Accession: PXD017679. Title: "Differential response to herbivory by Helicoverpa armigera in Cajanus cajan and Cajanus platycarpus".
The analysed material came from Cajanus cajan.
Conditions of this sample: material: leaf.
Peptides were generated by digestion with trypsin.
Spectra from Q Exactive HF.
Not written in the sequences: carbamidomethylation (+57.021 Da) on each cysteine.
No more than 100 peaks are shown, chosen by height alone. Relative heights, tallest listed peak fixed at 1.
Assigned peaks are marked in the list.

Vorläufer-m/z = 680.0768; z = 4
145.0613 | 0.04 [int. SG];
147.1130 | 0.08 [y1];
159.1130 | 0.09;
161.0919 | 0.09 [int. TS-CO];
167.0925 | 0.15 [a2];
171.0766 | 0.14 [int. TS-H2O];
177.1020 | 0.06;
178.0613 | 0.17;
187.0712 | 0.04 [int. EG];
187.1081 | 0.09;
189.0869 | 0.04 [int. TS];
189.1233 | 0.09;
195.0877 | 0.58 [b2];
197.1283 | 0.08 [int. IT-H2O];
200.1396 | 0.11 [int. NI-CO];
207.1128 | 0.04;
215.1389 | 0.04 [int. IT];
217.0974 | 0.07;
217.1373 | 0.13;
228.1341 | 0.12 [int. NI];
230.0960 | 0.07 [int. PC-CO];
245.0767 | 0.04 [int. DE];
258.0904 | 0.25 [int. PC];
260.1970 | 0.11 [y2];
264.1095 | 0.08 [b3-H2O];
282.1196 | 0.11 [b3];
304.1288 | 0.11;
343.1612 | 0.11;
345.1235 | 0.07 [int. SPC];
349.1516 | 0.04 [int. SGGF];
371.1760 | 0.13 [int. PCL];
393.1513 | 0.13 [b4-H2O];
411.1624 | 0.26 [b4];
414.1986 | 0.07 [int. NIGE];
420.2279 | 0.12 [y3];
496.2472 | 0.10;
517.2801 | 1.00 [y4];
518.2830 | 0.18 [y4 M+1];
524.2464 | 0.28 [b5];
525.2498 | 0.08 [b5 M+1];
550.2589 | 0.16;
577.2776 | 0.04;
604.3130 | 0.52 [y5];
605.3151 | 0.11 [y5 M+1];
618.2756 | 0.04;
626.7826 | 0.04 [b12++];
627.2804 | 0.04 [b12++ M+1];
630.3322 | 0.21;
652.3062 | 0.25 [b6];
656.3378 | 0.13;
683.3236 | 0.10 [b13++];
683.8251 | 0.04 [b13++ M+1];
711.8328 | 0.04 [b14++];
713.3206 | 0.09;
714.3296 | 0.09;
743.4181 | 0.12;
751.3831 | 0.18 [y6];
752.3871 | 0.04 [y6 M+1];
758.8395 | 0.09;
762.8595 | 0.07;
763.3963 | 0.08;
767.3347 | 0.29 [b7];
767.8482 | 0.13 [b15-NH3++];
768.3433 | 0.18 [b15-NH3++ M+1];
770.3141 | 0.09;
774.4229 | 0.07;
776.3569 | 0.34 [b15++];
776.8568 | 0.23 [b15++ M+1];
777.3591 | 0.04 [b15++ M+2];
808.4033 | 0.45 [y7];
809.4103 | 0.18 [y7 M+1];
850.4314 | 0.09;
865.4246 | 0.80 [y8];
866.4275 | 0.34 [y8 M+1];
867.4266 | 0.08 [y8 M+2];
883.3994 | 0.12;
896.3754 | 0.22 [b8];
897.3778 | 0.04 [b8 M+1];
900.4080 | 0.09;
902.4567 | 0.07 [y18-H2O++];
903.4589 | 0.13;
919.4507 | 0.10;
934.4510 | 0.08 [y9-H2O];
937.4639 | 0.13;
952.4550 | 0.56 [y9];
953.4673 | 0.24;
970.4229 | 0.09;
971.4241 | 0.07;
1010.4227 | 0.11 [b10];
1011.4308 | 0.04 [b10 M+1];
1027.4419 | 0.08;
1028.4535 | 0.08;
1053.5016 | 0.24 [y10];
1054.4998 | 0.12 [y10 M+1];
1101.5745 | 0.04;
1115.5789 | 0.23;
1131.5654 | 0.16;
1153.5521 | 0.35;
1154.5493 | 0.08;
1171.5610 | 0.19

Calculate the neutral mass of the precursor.
Result 2716.278 Da; calc: (m/z − 1.00728) × 4.

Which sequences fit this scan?
GHSEIQDEGGKNIGEITSGGFSPCLK
ID confidence: 99%
Probable second peptide in the scan: KFVESTASSFSVA, charge 2, m/z 680.34; its peaks: y2 189.1233, b7 763.3963, b8 850.4314, b9 937.4639, b11 1171.5610